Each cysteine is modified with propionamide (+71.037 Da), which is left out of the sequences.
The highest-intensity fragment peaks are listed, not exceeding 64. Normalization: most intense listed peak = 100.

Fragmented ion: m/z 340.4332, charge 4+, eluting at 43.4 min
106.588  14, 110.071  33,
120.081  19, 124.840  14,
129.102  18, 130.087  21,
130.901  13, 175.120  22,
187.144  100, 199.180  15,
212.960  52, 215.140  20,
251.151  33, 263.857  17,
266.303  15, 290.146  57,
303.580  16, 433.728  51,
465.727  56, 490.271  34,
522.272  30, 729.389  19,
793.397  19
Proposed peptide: TTLLHM[Oxidation]LKDDR (99%)
Modifications: oxidation on M6 | Precursor error: +1.0 ppm | Share of listed intensity explained: 47%
Peak identities: 175.120 -> y1, 290.146 -> y2, 793.397 -> y6, 465.727 -> y7++, 522.272 -> y8++, 729.389 -> y6-CH4SO, 433.728 -> y7-CH4SO++, 490.271 -> y8-CH4SO++, 110.071 -> imm(H)

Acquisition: The sample was prepared from Bos taurus. Sample conditions: strain: German Holstein; material: kidney cortex and medulla; medium: total mixed ration, 15% crude protein. Proteins were digested with trypsin. Recorded on Q Exactive HF.